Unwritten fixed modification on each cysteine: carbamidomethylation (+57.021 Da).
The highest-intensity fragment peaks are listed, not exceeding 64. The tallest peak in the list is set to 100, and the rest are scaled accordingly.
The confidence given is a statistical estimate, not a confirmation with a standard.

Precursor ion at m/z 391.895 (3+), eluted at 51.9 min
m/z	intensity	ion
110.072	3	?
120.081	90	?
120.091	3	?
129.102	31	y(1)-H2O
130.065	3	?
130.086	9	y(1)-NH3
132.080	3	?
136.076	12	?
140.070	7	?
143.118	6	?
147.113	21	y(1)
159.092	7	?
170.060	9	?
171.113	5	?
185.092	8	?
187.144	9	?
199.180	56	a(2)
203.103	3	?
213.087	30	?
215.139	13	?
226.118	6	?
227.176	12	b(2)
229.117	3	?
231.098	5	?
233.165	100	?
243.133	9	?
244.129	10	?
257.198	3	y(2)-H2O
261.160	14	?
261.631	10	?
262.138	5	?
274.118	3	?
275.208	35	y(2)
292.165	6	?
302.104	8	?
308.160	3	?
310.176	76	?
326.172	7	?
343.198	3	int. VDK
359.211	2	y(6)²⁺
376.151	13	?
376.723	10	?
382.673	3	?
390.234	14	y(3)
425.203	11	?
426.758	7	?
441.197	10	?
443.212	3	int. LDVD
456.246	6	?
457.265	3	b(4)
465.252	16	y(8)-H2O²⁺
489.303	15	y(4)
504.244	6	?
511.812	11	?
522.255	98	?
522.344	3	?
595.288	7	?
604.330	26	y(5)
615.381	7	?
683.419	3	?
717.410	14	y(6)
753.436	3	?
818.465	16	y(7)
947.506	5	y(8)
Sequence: LIETLDVDKK (confidence 99%)
Formula: C52H92N12O18
Protein's organism: Liquorilactobacillus hordei
Observed mass: 1172.663 Da
Order not shown by the fragments: none

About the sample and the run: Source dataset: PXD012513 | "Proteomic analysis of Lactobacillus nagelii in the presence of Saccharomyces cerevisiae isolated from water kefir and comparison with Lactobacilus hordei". Sample details: organism: Liquorilactobacillus hordei; strain: TMW 1.1822; material: whole culture cells; treatment: none (single culture); time: 10 hour; medium: water kefir medium. For digestion, trypsin was used. The measurements used Q Exactive HF as the mass spectrometer and HCD for fragmentation.